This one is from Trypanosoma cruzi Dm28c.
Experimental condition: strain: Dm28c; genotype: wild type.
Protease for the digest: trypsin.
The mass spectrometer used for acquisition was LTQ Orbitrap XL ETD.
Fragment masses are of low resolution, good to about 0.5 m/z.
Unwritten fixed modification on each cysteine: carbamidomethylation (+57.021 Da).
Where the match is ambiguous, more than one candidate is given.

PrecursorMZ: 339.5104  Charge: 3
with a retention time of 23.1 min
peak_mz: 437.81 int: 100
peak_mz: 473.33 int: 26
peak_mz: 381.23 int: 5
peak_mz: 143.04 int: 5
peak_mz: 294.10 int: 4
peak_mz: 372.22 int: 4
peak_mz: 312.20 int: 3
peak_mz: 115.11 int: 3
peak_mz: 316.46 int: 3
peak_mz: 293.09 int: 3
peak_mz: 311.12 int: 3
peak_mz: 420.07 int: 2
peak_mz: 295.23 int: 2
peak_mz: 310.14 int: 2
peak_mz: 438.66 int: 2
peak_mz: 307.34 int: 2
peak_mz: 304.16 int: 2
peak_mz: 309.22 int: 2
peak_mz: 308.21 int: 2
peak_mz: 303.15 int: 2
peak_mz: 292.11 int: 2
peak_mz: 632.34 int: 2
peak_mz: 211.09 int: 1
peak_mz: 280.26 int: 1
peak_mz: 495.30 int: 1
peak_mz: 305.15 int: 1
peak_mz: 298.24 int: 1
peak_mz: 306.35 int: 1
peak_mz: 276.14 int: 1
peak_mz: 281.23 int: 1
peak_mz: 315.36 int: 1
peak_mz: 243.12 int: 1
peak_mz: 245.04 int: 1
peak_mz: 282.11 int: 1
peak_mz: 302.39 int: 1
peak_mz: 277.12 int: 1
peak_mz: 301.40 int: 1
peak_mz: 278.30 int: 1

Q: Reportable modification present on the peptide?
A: No modifications to list.

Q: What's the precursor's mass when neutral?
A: Neutral mass = 3 × (m/z − 1.00728) = 1015.509 Da.

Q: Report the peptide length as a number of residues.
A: Peptide length = 9 residues.

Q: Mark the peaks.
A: y6++ (381.23), y7++ (437.81), y8++ (473.33), b2+ (143.04), y6-H2O++ (372.22), a2+ (115.11)

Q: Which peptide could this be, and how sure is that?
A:
* AALEHYQGK (99%)

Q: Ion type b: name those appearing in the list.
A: b2.

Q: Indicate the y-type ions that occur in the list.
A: y6, y7 and y8.

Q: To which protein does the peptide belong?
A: Uncharacterized protein (TCDM_02643, V5BQQ6), residues 193 to 201.

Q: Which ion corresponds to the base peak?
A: Ion y7++ is the peak at m/z 437.81: the last 7 residues (LEHYQGK), charge 2+.